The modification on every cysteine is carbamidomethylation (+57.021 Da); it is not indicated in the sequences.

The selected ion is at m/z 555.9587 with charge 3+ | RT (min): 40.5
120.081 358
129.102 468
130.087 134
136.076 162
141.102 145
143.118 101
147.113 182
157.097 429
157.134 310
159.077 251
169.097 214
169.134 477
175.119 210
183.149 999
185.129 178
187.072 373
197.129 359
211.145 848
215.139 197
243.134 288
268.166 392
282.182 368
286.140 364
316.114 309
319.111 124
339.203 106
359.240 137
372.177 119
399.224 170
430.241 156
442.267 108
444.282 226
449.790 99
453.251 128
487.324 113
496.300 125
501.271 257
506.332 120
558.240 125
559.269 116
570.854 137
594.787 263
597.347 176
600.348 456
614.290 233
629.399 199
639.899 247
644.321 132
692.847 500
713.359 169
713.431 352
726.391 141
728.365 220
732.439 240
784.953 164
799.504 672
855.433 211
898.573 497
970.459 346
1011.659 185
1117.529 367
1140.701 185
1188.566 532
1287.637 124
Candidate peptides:
  PLAPVAFDEETHALR	0.99
Mods: none
Molecular formula: C75H116N20O23
Calculated monoisotopic mass: 1664.8522 Da
Error: +1.2 ppm
Matched intensity: 39%
Backbone bonds with an ion: 12 of 14
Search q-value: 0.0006
Peak identities: 120.081 (immonium F), 175.119 (y(1)), 183.149 (a(2)), 211.145 (b(2)), 268.166 (internal APV), 282.182 (b(3)), 339.203 (internal APVA), 359.240 (y(3)), 496.300 (y(4)), 559.269 (y(9) 2+), 594.787 (y(10) 2+), 597.347 (y(5)), 644.321 (y(11) 2+), 692.847 (y(12) 2+), 726.391 (y(6)), 728.365 (y(13) 2+), 855.433 (y(7)), 970.459 (y(8)), 1117.529 (y(9)), 1188.566 (y(10)), 1287.637 (y(11))

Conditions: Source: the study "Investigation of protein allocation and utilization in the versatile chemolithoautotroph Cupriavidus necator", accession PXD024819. Sample from Cupriavidus necator H16. Sample conditions: strain: H16 (DSM 428); genome: GCA_000009285.2; material: whole cells; setting: chemostat steady state; medium: minimal medium, ammonium limitation (fructose carbon source); dilution rate: 0.25 per hour. Proteins were cut into peptides with trypsin. Data were collected with HCD fragmentation on Q Exactive HF.